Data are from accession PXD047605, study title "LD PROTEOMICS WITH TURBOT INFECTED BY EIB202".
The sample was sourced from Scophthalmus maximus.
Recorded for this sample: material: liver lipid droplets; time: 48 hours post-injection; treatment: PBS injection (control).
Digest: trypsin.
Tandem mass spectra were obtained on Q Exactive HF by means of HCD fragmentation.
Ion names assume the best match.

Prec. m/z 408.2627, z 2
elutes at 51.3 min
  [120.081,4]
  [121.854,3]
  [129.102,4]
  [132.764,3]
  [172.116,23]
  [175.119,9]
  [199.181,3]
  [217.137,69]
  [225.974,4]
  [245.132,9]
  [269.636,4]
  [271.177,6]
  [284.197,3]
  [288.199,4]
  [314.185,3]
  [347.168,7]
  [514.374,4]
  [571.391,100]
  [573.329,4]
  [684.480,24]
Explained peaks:
y1 175.119
a2 217.137
b2 245.132
y2-NH3 271.177
int IGL 284.197
y2 288.199
y4 514.374
y5 571.391
y6 684.480
Best hit: MIGLLLR
Chance of being right: 99%
Other possibilities: none
PTMs: none | Formula: C37H70N10O8S | Calculated mass: 814.5099 Da | Share of listed intensity explained: 78% | Bonds covered: 5 of 6 | Observed mass: 814.511 Da | Residues whose order the peaks leave open: none